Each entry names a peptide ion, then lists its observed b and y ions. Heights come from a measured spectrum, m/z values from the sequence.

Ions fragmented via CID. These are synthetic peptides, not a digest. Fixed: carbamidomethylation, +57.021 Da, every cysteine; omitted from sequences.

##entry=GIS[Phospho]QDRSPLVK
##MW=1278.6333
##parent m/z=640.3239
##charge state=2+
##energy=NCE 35
    246.181   24 y2
    272.179   3 y5++
    338.111   5 b3
    350.229   7 y6++
    359.265   5 y3
    369.153   4 b6++
    412.669   3 b7++
    456.318   49 y4
    466.170   12 b4
    471.772   100 y8++
    543.350   54 y5
    555.271   79 y9++
    567.271   26 b10++
    581.197   38 b5
    611.813   14 y10++
    699.451   83 y6
    737.298   26 b6
    814.478   13 y7
    824.330   14 b7
    921.383   1 b8
    942.537   21 y8
    1034.467   30 b9
    1133.535   59 b10

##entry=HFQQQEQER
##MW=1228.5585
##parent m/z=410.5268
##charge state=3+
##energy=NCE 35
    175.119   18 y1
    216.614   3 y3++
    271.130   15 b4++
    281.135   3 y4++
    285.135   7 b2
    304.162   10 y2
    335.159   40 b5++
    345.164   6 y5++
    399.680   100 b6++
    432.220   40 y3
    463.709   2 b7++
    528.231   8 b8++
    541.252   14 b4
    546.757   1 y8++
    561.263   36 y4
    669.310   4 b5
    689.321   5 y5

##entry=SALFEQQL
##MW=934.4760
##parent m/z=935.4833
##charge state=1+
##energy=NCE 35
    388.219   9 y3
    419.229   6 b4
    517.262   6 y4
    548.271   12 b5
    664.330   18 y5
    676.330   37 b6
    777.414   24 y6
    804.389   100 b7

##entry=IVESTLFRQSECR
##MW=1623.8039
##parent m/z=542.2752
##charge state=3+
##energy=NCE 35
    213.160   7 b2
    342.202   1 b3
    418.196   1 y6++
    491.730   4 y7++
    530.282   4 b5
    548.272   2 y8++
    598.796   3 y9++
    642.312   6 y10++
    643.366   7 b6
    706.833   100 y11++
    756.367   12 y12++

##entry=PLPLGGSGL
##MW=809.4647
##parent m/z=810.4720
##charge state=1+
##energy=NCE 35
    308.197   1 b3
    390.198   3 y5
    421.281   3 b4
    478.302   4 b5
    535.324   4 b6
    600.335   100 y7
    622.356   7 b7
    679.377   3 b8
    713.419   2 y8

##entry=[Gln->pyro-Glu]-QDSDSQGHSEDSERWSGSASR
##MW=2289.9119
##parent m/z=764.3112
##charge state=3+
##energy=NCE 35
    314.098   2 b3
    429.125   5 b4
    453.731   11 y8++
    477.242   5 y5
    516.157   10 b5
    518.252   3 y9++
    527.689   1 b10++
    561.768   86 y10++
    564.274   8 y6
    619.281   23 y11++
    644.216   2 b6
    683.803   15 y12++
    701.237   7 b7
    727.319   80 y13++
    750.353   9 y7
    771.290   2 b14++
    795.848   32 y14++
    824.359   100 y15++
    838.296   12 b8
    864.330   3 b15++
    888.388   9 y16++
    906.454   2 y8
    907.846   4 b16++
    925.328   4 b9
    931.904   10 y17++
    936.357   2 b17++
    979.873   1 b18++
    989.418   1 y18++
    1015.391   3 b19++
    1054.371   3 b10
    1058.907   5 b20++
    1122.529   2 y10
    1169.398   17 b11
    1385.472   1 b13

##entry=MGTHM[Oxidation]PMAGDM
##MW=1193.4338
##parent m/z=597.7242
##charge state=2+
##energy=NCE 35
    265.085   13 y2
    290.117   1 b3
    322.107   12 y3
    336.136   3 b6++
    393.144   24 y4
    401.656   3 b7++
    427.176   8 b4
    437.174   13 b8++
    453.169   4 y8++
    465.685   8 b9++
    503.693   4 y9++
    523.199   100 b10++
    524.184   46 y5
    532.204   16 y10++
    574.211   42 b5
    621.237   30 y6
    671.264   4 b6
    768.273   7 y7
    802.304   37 b7
    873.342   43 b8
    905.331   1 y8
    930.363   17 b9
    1006.379   1 y9
    1045.390   17 b10
    1063.401   4 y10

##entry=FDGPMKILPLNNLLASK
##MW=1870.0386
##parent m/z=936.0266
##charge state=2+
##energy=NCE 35
    305.182   3 y3
    418.266   4 y4
    531.350   3 y5
    548.217   4 b5
    645.393   3 y6
    662.422   4 y12++
    670.855   4 b12++
    676.312   8 b6
    727.397   7 b13++
    759.436   5 y7
    776.468   4 y14++
    783.939   2 b14++
    789.396   24 b7
    804.979   100 y15++
    819.458   2 b15++
    862.492   4 y16++
    872.520   4 y8
    902.480   45 b8
    969.573   81 y9
    999.533   1 b9
    1082.657   59 y10
    1112.617   3 b10
    1195.741   39 y11
    1226.660   3 b11
    1323.836   7 y12
    1340.703   2 b12
    1453.787   4 b13
    1454.876   3 y13
    1566.871   7 b14
    1637.908   6 b15
    1724.940   2 b16

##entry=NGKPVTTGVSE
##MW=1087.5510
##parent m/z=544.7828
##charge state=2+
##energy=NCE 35
    235.092   42 y2
    300.167   11 b3
    334.161   3 y3
    378.206   2 b8++
    391.182   3 y4
    427.740   18 b9++
    471.256   35 b10++
    487.761   12 y10++
    492.230   15 y5
    496.288   27 b5
    593.278   11 y6
    597.336   12 b6
    698.383   7 b7
    755.405   9 b8
    789.399   34 y8
    854.473   100 b9
    917.494   2 y9
    941.505   8 b10

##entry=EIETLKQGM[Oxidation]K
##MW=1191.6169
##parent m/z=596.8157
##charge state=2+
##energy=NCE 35
    243.134   14 b2
    294.148   14 y2
    351.170   15 y3
    357.705   2 b6++
    372.177   18 b3
    411.231   40 y7++
    450.245   4 b8++
    473.224   21 b4
    475.752   100 y8++
    479.228   45 y4
    523.763   23 b9++
    532.294   64 y9++
    586.308   23 b5
    607.323   72 y5
    714.403   7 b6
    720.407   35 y6
    821.455   80 y7
    842.462   18 b7
    899.483   9 b8
    950.498   62 y8
    1046.519   41 b9
    1063.582   3 y9

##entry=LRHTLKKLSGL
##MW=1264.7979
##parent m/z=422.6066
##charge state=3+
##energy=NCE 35
    132.102   5 y1
    189.123   8 y2
    204.129   5 b3++
    254.653   18 b4++
    270.192   11 b2
    276.155   8 y3
    311.195   13 b5++
    323.218   16 y6++
    375.243   8 b6++
    379.760   100 y7++
    389.239   11 y4
    407.251   97 b3
    430.284   13 y8++
    439.290   8 b7++
    495.832   16 b8++
    498.814   8 y9++
    508.299   29 b4
    517.334   32 y5
    539.348   47 b9++
    567.859   82 b10++
    576.864   63 y10++
    621.383   16 b5
    645.429   84 y6
    749.478   5 b6
    758.513   8 y7

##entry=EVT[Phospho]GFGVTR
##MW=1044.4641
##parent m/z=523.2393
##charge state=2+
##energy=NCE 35
    175.119   5 y1
    229.118   3 b2
    276.167   55 y2
    375.235   10 y3
    409.184   5 y7++
    410.132   4 b3
    432.257   100 y4
    458.718   1 y8++
    467.154   2 b4
    579.325   10 y5
    614.222   4 b5
    636.346   14 y6
    770.312   1 b7
    817.360   10 y7

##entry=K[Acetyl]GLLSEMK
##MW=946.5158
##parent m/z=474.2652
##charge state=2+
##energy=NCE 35
    147.113   8 y1
    227.655   1 b4++
    228.134   29 b2
    278.153   34 y2
    341.218   100 b3
    360.702   2 y6++
    389.212   7 y7++
    401.212   1 b7++
    407.196   16 y3
    454.302   28 b4
    494.228   84 y4
    541.334   7 b5
    607.312   85 y5
    670.377   15 b6
    720.396   51 y6
    777.417   34 y7
    801.417   15 b7

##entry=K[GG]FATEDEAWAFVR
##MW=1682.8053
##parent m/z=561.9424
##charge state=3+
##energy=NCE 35
    175.119   4 y1
    274.187   11 y2
    339.690   37 y5++
    346.174   1 b5++
    375.208   11 y6++
    390.214   4 b2
    403.688   2 b6++
    421.256   76 y3
    439.730   3 y7++
    461.251   4 b3
    468.209   13 b7++
    492.293   100 y4
    497.243   2 y8++
    503.727   52 b8++
    596.767   55 b9++
    612.288   2 y10++
    632.286   47 b10++
    647.807   2 y11++
    678.372   61 y5
    691.341   6 b5
    705.820   17 b11++
    749.409   12 y6
    755.354   15 b12++
    806.368   4 b6
    935.411   10 b7
    1006.448   23 b8